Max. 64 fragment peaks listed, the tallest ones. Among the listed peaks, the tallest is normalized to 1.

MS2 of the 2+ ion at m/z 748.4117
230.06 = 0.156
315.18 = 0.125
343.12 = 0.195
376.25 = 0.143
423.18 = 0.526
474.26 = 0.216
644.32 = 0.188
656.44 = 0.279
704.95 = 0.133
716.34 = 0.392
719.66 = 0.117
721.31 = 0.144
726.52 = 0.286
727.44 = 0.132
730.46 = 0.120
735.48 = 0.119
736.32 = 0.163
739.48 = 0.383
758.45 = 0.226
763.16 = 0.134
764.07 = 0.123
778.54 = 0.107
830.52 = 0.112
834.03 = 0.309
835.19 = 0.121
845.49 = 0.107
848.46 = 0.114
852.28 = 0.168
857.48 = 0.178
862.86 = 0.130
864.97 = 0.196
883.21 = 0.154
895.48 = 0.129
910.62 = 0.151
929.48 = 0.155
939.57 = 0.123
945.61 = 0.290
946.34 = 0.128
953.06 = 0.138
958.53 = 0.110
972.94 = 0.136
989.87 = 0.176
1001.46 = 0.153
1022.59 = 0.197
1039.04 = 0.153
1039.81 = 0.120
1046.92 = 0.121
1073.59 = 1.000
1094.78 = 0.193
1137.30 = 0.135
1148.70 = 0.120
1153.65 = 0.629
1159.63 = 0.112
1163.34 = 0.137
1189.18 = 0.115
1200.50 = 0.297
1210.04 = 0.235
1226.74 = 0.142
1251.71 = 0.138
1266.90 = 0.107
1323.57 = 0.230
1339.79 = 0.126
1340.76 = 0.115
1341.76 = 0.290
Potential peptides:
1. (tmt)-LMGINVTDFTR, probability 0.99
Bonds covered: 7 of 10; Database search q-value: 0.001; Peptide ends: one end was not made by the enzyme; Residues the ladder does not order: G3-I4, F9-R11
Peak assignments: 1073.59 -> b_8 | 1153.65 -> y_10 | 423.18 -> y_3 | 739.48 -> precursor-H2O^2+ | 758.45 -> b_5 | 474.26 -> b_2 | 1022.59 -> y_9 | 343.12 -> b_1 | 644.32 -> b_4 | 857.48 -> b_6 | 852.28 -> y_7 | 721.31 -> y_6-NH3 | 315.18 -> a_1 | 730.46 -> a_5 | 958.53 -> b_7

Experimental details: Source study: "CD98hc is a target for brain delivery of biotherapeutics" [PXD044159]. Organism of origin: Homo sapiens. Enzyme used for proteolysis: trypsin. Fragmentation by CID; spectra measured on Orbitrap Fusion. Fragment m/z values are accurate only to about 0.5.